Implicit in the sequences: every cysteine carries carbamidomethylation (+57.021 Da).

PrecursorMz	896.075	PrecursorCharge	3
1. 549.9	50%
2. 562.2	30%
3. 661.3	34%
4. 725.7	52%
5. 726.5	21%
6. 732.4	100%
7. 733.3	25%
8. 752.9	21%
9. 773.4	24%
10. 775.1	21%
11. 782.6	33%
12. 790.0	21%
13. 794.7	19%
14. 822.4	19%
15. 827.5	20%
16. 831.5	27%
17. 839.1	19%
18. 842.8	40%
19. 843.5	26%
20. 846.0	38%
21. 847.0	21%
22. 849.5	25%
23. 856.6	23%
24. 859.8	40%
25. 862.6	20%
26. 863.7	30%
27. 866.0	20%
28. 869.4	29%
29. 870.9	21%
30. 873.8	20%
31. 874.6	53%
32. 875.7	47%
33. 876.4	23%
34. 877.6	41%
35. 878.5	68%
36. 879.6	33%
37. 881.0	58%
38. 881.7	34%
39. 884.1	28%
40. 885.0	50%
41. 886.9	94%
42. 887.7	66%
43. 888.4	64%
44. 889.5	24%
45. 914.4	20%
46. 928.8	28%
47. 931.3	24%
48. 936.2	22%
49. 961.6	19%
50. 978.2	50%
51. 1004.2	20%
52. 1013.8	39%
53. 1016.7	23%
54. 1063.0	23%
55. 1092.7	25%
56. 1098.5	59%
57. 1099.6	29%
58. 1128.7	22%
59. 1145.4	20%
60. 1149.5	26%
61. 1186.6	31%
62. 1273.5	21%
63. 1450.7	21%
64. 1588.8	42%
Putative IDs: not identified
Precursor neutral mass: 2685.203 Da

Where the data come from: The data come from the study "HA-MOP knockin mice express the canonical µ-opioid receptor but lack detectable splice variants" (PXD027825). Sample species: Mus musculus. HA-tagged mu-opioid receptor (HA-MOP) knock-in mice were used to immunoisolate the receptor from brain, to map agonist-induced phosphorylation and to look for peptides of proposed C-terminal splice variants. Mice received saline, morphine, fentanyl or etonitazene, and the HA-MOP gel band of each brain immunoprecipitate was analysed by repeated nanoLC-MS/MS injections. Proteins were proteolysed with trypsin. Fragment spectra were generated by CID and measured on LTQ Orbitrap Velos. Fragment m/z values are accurate only to about 0.5.